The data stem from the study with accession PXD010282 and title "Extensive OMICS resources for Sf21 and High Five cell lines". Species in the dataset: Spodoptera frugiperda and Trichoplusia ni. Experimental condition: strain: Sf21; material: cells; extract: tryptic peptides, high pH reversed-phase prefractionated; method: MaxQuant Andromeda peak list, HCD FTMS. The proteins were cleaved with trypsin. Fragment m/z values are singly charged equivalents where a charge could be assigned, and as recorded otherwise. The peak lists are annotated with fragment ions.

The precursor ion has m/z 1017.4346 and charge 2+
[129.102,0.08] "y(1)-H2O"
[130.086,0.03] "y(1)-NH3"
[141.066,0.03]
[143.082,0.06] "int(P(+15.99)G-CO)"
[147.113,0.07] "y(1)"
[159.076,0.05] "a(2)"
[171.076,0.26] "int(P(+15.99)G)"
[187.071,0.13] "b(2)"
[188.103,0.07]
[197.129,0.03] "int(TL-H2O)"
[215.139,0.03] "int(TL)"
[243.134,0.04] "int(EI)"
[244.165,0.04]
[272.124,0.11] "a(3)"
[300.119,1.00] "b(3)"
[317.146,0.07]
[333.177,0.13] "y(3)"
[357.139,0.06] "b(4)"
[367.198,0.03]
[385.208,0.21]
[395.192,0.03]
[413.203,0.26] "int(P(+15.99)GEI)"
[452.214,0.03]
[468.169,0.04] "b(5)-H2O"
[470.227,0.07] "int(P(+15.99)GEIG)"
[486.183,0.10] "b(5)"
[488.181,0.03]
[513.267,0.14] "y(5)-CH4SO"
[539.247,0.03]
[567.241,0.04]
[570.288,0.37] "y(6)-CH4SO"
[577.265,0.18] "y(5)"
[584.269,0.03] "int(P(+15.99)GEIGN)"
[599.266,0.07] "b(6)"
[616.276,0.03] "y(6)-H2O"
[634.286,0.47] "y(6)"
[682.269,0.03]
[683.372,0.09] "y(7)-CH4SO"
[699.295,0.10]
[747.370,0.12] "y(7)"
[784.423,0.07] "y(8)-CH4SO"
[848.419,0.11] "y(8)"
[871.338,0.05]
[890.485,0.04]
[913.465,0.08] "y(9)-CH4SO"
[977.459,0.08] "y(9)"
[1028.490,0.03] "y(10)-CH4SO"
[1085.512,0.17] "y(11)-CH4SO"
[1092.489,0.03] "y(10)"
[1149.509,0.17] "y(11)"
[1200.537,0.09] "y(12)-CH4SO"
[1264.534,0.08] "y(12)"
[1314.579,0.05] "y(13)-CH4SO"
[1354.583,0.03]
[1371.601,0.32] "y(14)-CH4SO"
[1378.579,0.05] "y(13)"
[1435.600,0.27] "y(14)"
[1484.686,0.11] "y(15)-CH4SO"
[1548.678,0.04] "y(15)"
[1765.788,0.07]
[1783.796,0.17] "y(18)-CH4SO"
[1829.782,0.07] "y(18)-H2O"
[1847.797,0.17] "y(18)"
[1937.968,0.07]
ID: GEP(+15.99)GEIGNDGDETLGPM(+15.99)GEK 85%
Modifications: oxidation on P3 and oxidation on M17
Elemental formula: C81H128N22O37S
Calculated monoisotopic mass: 2032.8531 Da
Error: +0.7 ppm
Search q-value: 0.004
Measured neutral mass: 2032.855 Da